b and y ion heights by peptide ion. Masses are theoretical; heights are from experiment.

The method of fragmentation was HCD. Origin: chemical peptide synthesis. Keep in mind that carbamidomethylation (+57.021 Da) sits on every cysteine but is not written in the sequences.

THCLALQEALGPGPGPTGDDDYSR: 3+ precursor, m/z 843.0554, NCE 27
[
175.119 | 2% [y1]
239.114 | 5% [b2]
262.151 | 2% [y2]
399.145 | 3% [b3]
412.708 | 4% [b7(2+)]
425.214 | 6% [y3]
477.229 | 15% [b8(2+)]
512.229 | 4% [b4]
512.748 | 11% [b9(2+)]
513.212 | 9% [y9(2+)]
540.241 | 4% [y4]
541.723 | 2% [y10(2+)]
569.290 | 2% [b10(2+)]
583.266 | 10% [b5]
590.249 | 50% [y11(2+)]
597.800 | 3% [b11(2+)]
618.760 | 9% [y12(2+)]
655.268 | 5% [y5]
667.286 | 100% [y13(2+)]
674.838 | 2% [b13(2+)]
695.797 | 63% [y14(2+)]
752.339 | 8% [y15(2+)]
770.295 | 1% [y6]
787.858 | 2% [y16(2+)]
824.408 | 9% [b7]
827.317 | 7% [y7]
852.379 | 1% [y17(2+)]
928.364 | 2% [y8]
953.451 | 11% [b8]
1024.488 | 25% [b9]
1082.438 | 7% [y10]
1137.572 | 21% [b10]
1179.491 | 21% [y11]
1194.594 | 28% [b11]
1236.513 | 8% [y12]
1333.566 | 19% [y13]
1348.668 | 6% [b13]
1390.587 | 15% [y14]
1503.671 | 3% [y15]
]

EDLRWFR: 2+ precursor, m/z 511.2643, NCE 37
[
175.119 | 39% [y1]
245.077 | 3% [b2]
322.187 | 7% [y2]
332.688 | 4% [y4(2+)]
389.230 | 100% [y5(2+)]
446.743 | 5% [y6(2+)]
508.267 | 23% [y3]
514.262 | 4% [b4]
700.341 | 2% [b5]
]

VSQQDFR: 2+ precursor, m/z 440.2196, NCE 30
[
175.119 | 13% [y1]
187.108 | 16% [b2]
322.187 | 72% [y2]
347.169 | 4% [y5(2+)]
390.685 | 8% [y6(2+)]
437.214 | 19% [y3]
565.273 | 46% [y4]
693.331 | 48% [y5]
780.363 | 100% [y6]
]

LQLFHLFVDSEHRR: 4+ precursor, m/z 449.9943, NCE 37
[
175.119 | 47% [y1]
234.643 | 36% [y3(2+)]
242.150 | 23% [b2]
299.164 | 2% [y4(2+)]
331.220 | 2% [y2]
342.680 | 100% [y5(2+)]
355.234 | 4% [b3]
400.194 | 8% [y6(2+)]
432.558 | 36% [y10(3+)]
449.728 | 18% [y7(2+)]
468.279 | 10% [y3]
481.581 | 3% [y11(3+)]
519.276 | 1% [y12(3+)]
523.262 | 82% [y8(2+)]
579.804 | 91% [y9(2+)]
648.334 | 31% [y10(2+)]
684.354 | 11% [y5]
721.868 | 19% [y11(2+)]
778.410 | 1% [y12(2+)]
799.381 | 3% [y6]
898.449 | 3% [y7]
1045.517 | 3% [y8]
1158.601 | 1% [y9]
]

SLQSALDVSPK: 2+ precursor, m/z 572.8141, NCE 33
[
147.113 | 8% [y1]
201.123 | 47% [b2]
244.166 | 50% [y2]
329.182 | 13% [b3]
329.692 | 2% [y6(2+)]
331.198 | 51% [y3]
416.214 | 3% [b4]
430.266 | 36% [y4]
472.756 | 5% [y9(2+)]
487.251 | 3% [b5]
545.293 | 44% [y5]
658.377 | 37% [y6]
729.414 | 33% [y7]
816.446 | 100% [y8]
944.505 | 42% [y9]
]

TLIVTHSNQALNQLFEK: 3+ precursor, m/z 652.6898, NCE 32
[
147.113 | 15% [y1]
215.139 | 100% [b2]
276.155 | 12% [y2]
328.223 | 11% [b3]
423.224 | 34% [y3]
433.740 | 2% [b8(2+)]
497.769 | 5% [b9(2+)]
533.288 | 2% [b10(2+)]
536.308 | 18% [y4]
646.336 | 3% [y11(2+)]
664.366 | 9% [y5]
714.865 | 35% [y12(2+)]
765.389 | 29% [y13(2+)]
767.423 | 2% [b14(2+)]
778.409 | 38% [y6]
814.923 | 23% [y14(2+)]
871.465 | 63% [y15(2+)]
891.493 | 30% [y7]
928.007 | 3% [y16(2+)]
962.531 | 19% [y8]
1065.569 | 8% [b10]
1090.589 | 7% [y9]
1204.632 | 13% [y10]
1291.664 | 25% [y11]
1428.723 | 4% [y12]
1529.771 | 4% [y13]
]